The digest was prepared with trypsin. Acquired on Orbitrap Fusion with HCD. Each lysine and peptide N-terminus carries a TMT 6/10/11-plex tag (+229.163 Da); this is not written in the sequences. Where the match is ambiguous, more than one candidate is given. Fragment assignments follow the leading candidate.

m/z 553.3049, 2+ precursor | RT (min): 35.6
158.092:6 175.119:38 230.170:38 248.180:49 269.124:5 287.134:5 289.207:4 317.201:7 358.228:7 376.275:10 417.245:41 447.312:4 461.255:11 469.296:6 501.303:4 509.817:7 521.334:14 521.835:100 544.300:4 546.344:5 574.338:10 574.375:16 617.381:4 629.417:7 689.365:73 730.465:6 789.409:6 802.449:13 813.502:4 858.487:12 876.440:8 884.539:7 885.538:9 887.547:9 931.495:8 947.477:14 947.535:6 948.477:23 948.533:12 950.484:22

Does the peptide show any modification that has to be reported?
None to report.

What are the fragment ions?
175.119 (y1 +R), 417.245 (y3 +LE), 789.409 (y7), 317.201 (b1 +S), 461.255 (b3 +SG), 574.338 (b4 +I), 689.365 (b5 +D), 802.449 (b6 +L), 931.495 (b7 +E), 158.092 (y1-NH3), 287.134 (y2-NH3), 289.207 (a1), 546.344 (a4), 544.300 (prec-H2O++), 230.170 (cleaved tag)

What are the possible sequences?
#1 SSGIDLER	near certain

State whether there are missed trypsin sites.
Zero missed sites.